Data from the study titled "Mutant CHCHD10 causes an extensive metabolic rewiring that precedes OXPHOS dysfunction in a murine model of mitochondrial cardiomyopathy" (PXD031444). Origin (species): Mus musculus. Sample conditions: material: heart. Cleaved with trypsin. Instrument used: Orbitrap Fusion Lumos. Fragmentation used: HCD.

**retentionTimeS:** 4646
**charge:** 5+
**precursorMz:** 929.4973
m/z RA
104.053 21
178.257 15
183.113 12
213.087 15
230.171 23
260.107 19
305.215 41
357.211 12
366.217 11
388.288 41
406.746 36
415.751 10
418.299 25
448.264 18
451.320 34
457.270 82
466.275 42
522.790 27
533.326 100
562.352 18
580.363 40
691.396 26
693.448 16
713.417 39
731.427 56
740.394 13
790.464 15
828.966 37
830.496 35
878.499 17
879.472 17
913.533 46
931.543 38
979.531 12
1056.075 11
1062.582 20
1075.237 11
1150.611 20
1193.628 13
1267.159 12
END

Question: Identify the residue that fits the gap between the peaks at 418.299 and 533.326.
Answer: Observed 115.027, residue mass 115.027, matched to aspartate (D).

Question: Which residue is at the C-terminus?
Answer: Lysine, symbol K.

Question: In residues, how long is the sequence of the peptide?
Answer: 30 amino acid residues.

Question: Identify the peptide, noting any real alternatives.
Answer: [TMTpro]-IDPTVTMMQVEEK[TMTpro]PDVTYSDVGGC[Carbamidomethyl]K[TMTpro]EQIEK[TMTpro]
ID confidence: 99%

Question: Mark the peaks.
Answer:
104.053	Imm-M
213.087	int DP
260.107	int MQ
305.215	cleaved tag
418.299	b1
451.320	y1
533.326	b2
562.352	y2-H2O
580.363	y2
691.396	int EEK[TMTpro]
693.448	y3
713.417	b4-H2O
731.427	b4
790.464	int VEEK[TMTpro]
828.966	y9(2+)
830.496	b5
878.499	y10(2+)
913.533	b6-H2O
931.543	b6
979.531	y12(2+)
1056.075	b13(2+)
1062.582	b7
1075.237	y20(3+)
1193.628	b8
1267.159	y17(2+)

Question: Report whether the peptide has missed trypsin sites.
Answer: 1 missed, following K25.